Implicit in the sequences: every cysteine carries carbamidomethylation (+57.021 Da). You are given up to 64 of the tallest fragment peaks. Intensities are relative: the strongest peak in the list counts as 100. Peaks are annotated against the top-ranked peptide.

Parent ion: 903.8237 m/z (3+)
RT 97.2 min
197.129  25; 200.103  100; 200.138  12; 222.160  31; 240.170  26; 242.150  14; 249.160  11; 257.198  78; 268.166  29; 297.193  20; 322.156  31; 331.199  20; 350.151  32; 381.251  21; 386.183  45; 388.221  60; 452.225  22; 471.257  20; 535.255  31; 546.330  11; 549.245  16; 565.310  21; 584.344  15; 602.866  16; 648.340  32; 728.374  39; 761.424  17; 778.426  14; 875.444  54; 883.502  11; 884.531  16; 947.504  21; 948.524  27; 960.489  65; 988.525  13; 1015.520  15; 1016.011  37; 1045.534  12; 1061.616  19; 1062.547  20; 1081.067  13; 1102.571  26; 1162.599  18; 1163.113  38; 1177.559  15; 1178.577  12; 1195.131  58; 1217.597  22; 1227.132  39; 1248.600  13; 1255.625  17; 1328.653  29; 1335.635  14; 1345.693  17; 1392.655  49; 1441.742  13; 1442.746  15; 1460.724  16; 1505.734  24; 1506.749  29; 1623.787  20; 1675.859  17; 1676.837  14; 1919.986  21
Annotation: 331.199 -> y3, 388.221 -> y4, 535.255 -> y5, 648.340 -> y6, 761.424 -> y7, 947.504 -> y8, 1177.559 -> y10, 1248.600 -> y11, 1335.635 -> y12, 1392.655 -> y13, 1505.734 -> y14, 1675.859 -> y16, 1227.132 -> y23++, 257.198 -> b2, 546.330 -> b10++, 602.866 -> b11++, 471.257 -> y5-CH4SO, 584.344 -> y6-CH4SO, 883.502 -> y8-CH4SO, 1328.653 -> y13-CH4SO, 1441.742 -> y14-CH4SO, 1195.131 -> y23-CH4SO++, 240.170 -> b2-NH3, 268.166 -> internal-PVA, 381.251 -> internal-PVAL, 1442.746 -> y14-CH4SO iso1, 1506.749 -> y14 iso1
Sequences that fit:
- KKPVALLM(+15.99)HGLLGSADDWLLM(+15.99)GPSK | high
Modified residues: oxidation on M8 and oxidation on M21
Elemental formula: C122H201N31O34S2
Theoretical neutral mass: 2708.4394 Da
Share of listed intensity explained: 43%
Cleavages seen: 14 of 24
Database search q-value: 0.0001
Neutral mass: 2708.449 Da
Probably mixed in: AQWYLQPAKYDKDNLFYIYNR [z=3] - 200.103 -> b2, 386.183 -> b3, 452.225 -> y3, 549.245 -> b4, 565.310 -> y4, 728.374 -> y5, 875.444 -> y6, 988.525 -> y7, 1102.571 -> y8, 1217.597 -> y9, 1345.693 -> y10, 1460.724 -> y11, 1623.787 -> y12

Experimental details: The sample was obtained from Bombyx mori. Sample conditions: material: whole animal; time: egg, freshly laid (white); stage: egg. Protein digestion was performed with trypsin. MS2 spectra: HCD, acquired on Orbitrap Exploris 480.